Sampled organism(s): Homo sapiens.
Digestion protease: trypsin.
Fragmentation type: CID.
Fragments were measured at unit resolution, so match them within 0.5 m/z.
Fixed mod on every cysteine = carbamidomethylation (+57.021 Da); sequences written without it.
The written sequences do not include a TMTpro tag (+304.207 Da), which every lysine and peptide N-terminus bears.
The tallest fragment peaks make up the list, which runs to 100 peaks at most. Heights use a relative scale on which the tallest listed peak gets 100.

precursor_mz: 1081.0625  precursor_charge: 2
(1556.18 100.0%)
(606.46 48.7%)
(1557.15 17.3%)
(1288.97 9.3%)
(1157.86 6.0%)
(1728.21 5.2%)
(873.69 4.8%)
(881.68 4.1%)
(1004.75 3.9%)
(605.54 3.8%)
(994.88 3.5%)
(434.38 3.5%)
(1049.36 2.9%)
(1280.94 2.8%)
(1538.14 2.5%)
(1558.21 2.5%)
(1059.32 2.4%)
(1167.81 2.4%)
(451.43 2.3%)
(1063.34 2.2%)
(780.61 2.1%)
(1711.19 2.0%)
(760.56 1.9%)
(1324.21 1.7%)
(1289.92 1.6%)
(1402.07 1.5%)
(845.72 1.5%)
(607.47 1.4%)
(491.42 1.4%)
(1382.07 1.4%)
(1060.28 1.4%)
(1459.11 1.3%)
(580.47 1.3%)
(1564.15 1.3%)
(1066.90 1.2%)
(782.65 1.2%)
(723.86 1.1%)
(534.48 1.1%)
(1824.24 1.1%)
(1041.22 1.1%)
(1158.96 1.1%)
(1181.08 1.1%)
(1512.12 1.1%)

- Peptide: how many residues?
  Its length is 16 residues.

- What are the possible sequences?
  EGDPGIMYLTTVELYR, probability 99%

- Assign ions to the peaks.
  451.43 y(3), 780.61 y(6), 881.68 y(7), 994.88 y(8), 1157.86 y(9), 1288.97 y(10), 1556.18 y(13), 1728.21 y(15), 606.46 b(3), 873.69 b(6), 1004.75 b(7), 1167.81 b(8), 1280.94 b(9), 1824.24 b(14), 1538.14 y(13)-H2O, 607.47 b(3) iso1, 1158.96 y(9) iso1, 1289.92 y(10) iso1, 1557.15 y(13) iso1

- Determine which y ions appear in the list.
  y3, y6, y7, y8, y9, y10, y13 and y15.

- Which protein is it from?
  Kinesin-like protein KIF18B (KIF18B, Q86Y91), residues 123 to 138.

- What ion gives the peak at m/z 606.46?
  m/z 606.46 represents b(3), namely the first 3 residues (EGD), charge 1+.